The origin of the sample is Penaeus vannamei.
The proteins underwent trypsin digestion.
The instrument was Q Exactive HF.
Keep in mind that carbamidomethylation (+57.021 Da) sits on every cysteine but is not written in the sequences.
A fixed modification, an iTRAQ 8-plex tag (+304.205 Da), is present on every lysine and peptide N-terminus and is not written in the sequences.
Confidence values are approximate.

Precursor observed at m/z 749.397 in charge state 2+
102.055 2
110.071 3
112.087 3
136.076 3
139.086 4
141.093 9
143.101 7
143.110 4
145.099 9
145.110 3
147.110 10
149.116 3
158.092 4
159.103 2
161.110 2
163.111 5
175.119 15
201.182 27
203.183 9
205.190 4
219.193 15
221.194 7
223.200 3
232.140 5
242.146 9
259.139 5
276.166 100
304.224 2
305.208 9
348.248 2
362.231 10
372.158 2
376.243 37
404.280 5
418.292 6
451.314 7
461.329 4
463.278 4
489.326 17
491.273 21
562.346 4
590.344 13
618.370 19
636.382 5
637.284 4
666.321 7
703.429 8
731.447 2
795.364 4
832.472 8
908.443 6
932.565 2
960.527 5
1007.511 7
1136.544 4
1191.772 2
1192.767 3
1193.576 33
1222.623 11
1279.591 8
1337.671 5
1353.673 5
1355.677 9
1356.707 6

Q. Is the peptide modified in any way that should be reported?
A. None.

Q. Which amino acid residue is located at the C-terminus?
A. R, that is, arginine.

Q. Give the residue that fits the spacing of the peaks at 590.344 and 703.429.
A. Observed 113.085, residue mass 113.084, matched to leucine or isoleucine (L/I).

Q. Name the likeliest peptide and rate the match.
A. GEVLEQFDTR 0.99

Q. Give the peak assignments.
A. y1 175.119, y2 276.166, y5 666.321, y6 795.364, y7 908.443, y8 1007.511, y9 1136.544, b1 362.231, b2 491.273, b3 590.344, b4 703.429, b5 832.472, b6 960.527, b8 1222.623, y1-NH3 158.092, y2-NH3 259.139, a2 463.278, a3 562.346, imm E 102.055, imm R-NH3 112.087

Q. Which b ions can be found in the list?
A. b1, b2, b3, b4, b5, b6 and b8.